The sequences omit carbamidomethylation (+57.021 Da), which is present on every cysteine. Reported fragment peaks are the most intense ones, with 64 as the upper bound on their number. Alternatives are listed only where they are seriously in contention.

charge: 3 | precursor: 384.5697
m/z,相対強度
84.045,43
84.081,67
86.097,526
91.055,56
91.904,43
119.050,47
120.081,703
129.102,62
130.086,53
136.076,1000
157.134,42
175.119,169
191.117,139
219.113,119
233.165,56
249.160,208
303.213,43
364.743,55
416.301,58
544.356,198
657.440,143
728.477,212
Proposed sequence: YLFALQLKR, probability 0.99
Modifications: none
Molecular formula: C56H90N14O12
Theoretical neutral mass: 1150.6863 Da
Error: +0.9 ppm
Matched intensity: 91%
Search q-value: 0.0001
Protein match: FERM, ARHGEF and pleckstrin domain-containing protein 2 (FARP2, O94887)
Residues: 138-146
Taxon: Homo sapiens
Precursor neutral mass: 1150.687 Da
Identified fragments:
- y1, 175.12
- y2, 303.21
- y3, 416.30
- y4, 544.36
- y5, 657.44
- y6, 728.48
- y6^2, 364.74
- a2, 249.16
- internal-FA-CO, 191.12
- internal-FA, 219.11
- Imm-Q-NH3, 84.05
- Imm-K-NH3, 84.08
- Imm-L/I, 86.10
- Imm-F, 120.08
- Imm-Y, 136.08

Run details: organism=Homo sapiens. Experimental condition: strain: HEK293T; material: cells; treatment: paclitaxel (mitotic arrest); time: mitosis; medium: DMEM with 10% fetal bovine serum; extract: anti-FLAG immunoprecipitation, in-gel digest. The protease used was trypsin. Instrument used: Q Exactive HF. Fragmentation used: HCD.